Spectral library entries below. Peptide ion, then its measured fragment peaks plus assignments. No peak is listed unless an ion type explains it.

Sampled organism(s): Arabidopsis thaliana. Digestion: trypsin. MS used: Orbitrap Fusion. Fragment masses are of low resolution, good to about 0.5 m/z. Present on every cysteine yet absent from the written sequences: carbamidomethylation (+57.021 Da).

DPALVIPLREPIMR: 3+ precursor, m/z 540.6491
175.14(3.2) = y1
185.13(9.5) = a2
213.07(11.9) = b2
256.06(2.4) = a3
266.15(5.1) = b3-H2O
284.13(26.6) = b3
397.29(10.0) = b4
488.50(2.3) = b9++
496.30(3.4) = b5
502.55(11.5) = y13+++
506.37(22.7) = y8++
516.31(3.4) = y4
563.08(39.6) = y9++
612.62(100.0) = y10++
627.42(4.4) = y5-H2O
669.13(71.9) = y11++
704.73(60.3) = y12++
Posterior probability: 99%

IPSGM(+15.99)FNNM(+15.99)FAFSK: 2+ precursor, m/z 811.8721
183.18(9.6) = a2
211.19(11.0) = b2
234.27(28.9) = y2
298.12(7.6) = b3
381.24(28.4) = y3
382.18(6.1) = y3 iso1
452.28(15.7) = y4
453.30(6.4) = y4 iso1
502.34(4.8) = b5
599.41(14.8) = y5
707.03(21.7) = y12++
746.54(16.6) = y6 or y13-H2O++
755.62(100.0) = y13++
974.51(9.9) = y8
975.63(5.4) = y8 iso1
1024.45(4.8) = b9
1121.58(10.5) = y9
1122.50(8.2) = y9 iso1
1171.50(5.1) = b10
1242.53(4.8) = b11
1412.62(9.9) = y12
1413.57(6.5) = y12 iso1
Posterior probability: 99%

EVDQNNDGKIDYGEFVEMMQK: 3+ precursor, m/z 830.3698
201.12(80.5) = a2
229.10(34.5) = b2
406.28(24.6) = y3
454.25(18.6) = b4-H2O
537.44(46.0) = y4
605.96(24.3) = b11-H2O++
666.33(100.0) = y5
700.40(23.3) = b6
765.38(36.9) = y6
838.13(29.3) = y14++
912.44(53.4) = y7
913.49(23.1) = y7 iso1
977.15(18.8) = b17++
1009.71(68.3) = y17++
1096.54(19.4) = b10-NH3
1131.35(43.2) = y19++
1376.53(19.4) = y11
Posterior probability: 99%

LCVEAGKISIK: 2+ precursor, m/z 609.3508
274.10(24.0) = b2
347.28(12.2) = y3
355.15(12.4) = b3-H2O
373.13(8.9) = b3
460.39(14.4) = y4
472.93(17.7) = y9++
502.29(11.9) = b4
553.10(52.4) = y10++
600.08(72.4) = parent-H2O++
630.36(7.9) = b6
645.49(30.4) = y6
646.43(6.5) = y6 iso1
716.50(32.4) = y7
717.47(9.7) = y7 iso1
758.29(9.0) = b7
827.53(7.0) = y8-H2O
845.59(56.8) = y8
846.60(25.6) = y8 iso1
871.38(16.1) = b8
926.57(8.0) = y9-H2O
944.64(100.0) = y9
945.56(46.9) = y9 iso1
1054.59(5.5) = b10-NH3
1071.51(18.1) = b10
1072.56(11.7) = b10 iso1
Posterior probability: 99%

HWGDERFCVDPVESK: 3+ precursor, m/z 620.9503
147.17(14.1) = y1
234.12(47.6) = y2
296.20(33.4) = a2
324.12(56.6) = b2
345.18(19.8) = y3-H2O
363.19(17.3) = y3
496.19(30.2) = b4
497.18(7.3) = b4 iso1
545.01(11.4) = b8++
559.36(69.4) = y5
560.33(26.9) = y5 iso1
594.57(9.4) = b9++
642.83(14.0) = b10-H2O++
651.96(96.6) = b10++
683.50(52.6) = y11++
700.40(31.4) = b11++
749.74(9.9) = b12++
769.63(100.0) = y13++
814.64(31.1) = b13++
862.65(76.1) = y14++
1302.58(7.5) = b10
Posterior probability: 99%

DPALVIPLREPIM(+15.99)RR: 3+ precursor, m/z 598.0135
284.07(5.1) = b3
397.26(4.7) = b4
496.33(3.9) = b5
559.90(100.0) = y14+++
583.79(11.6) = y9-NH3++ or y9-H2O++
648.74(9.0) = y10++ or b12-H2O++
698.62(18.2) = y11++
755.27(10.8) = y12++
790.63(4.5) = y13++
Posterior probability: 98%